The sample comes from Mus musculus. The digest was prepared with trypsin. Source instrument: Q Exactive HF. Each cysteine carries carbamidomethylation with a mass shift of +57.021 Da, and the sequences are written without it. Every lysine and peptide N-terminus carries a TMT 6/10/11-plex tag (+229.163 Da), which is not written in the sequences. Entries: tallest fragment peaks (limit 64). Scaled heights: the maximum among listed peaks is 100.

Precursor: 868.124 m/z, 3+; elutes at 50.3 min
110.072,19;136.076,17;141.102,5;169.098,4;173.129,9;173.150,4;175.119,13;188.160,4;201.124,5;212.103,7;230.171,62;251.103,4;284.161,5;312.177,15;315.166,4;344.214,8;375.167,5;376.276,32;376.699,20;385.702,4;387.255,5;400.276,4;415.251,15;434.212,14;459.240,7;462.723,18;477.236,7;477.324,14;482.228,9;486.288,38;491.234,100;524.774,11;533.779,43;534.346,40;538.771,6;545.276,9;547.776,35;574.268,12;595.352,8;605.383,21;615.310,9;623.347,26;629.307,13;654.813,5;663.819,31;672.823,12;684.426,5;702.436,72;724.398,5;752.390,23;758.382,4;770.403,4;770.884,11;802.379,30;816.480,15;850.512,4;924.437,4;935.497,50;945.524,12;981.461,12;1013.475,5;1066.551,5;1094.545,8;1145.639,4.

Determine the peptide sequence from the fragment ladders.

Neutral mass 2601.350 Da (precursor m/z 868.124, 3+).

y series, C-terminal end first, starting from the mass of water plus a proton (19.018):
y1 376.276: +357.258 = K(+229.16)
y2 477.324: +101.048 = T
y3 534.346: +57.022 = G
y4 605.383: +71.037 = A
y5 702.436: +97.053 = P
y6 816.480: +114.044 = N
y7 945.524: +129.044 = E
y9 1145.639: +200.115 = a gap consistent with L/I + S, or T + V
From the last y ion up to MH+: 1456.72 = unidentified residues

b ions read from the N-terminal end; the starting point is a proton (1.007):
b1 344.214: +343.207 = N with the terminal +229.16
b2 415.251: +71.037 = A
b3 486.288: +71.037 = A
b4 623.347: +137.059 = H
b5 752.390: +129.043 = E
b7 924.437: +172.047 = a gap consistent with D + G
b8 981.461: +57.024 = G
b9 1094.545: +113.084 = L/I

Given the precursor mass, the b ion at 1094.545 and the y ion at 1145.639 break bonds that are 363.18 apart: unidentified residues

These steps get as far as NAAHE[172.047]GL[363.18][200.115]ENPAGTK, leaving the gaps open. L is written for L/I.

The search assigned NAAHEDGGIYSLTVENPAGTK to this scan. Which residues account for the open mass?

- DG: calculated 172.048, observed 172.047
- YSL: calculated 363.179, observed 363.18
- TV: calculated 200.116, observed 200.115
The peptide's calculated mass is 2601.344 Da.

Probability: 99%
Fragment annotation: 376.276 y1+ | 477.324 y2+ | 534.346 y3+ | 605.383 y4+ | 702.436 y5+ | 816.480 y6+ | 945.524 y7+ | 1145.639 y9+ | 344.214 b1+ | 415.251 b2+ | 486.288 b3+ | 623.347 b4+ | 312.177 b4++ | 752.390 b5+ | 376.699 b5++ | 434.212 b6++ | 924.437 b7+ | 462.723 b7++ | 981.461 b8+ | 491.234 b8++ | 1094.545 b9+ | 547.776 b9++ | 629.307 b10++ | 672.823 b11++ | 684.426 y5-H2O+ | 482.228 b8-H2O++ | 538.771 b9-H2O++ | 663.819 b11-H2O++ | 770.884 b13-H2O++ | 387.255 a2+ | 595.352 a4+ | 1066.551 a9+ | 141.102 internal PA-CO | 169.098 internal PA | 173.129 internal SL-CO | 201.124 internal SL | 212.103 internal NP | 251.103 internal YS | 110.072 imm H | 136.076 imm Y | 230.171 whole tag
Likely interfering peptide: GGDDLDPNYVLSSR/2 at m/z 868.94, with 175.119 y1+ | 459.240 b3+ | 574.268 b4+ | 724.398 y6+ | 802.379 b6+ | 935.497 y8+ | 1013.475 b8+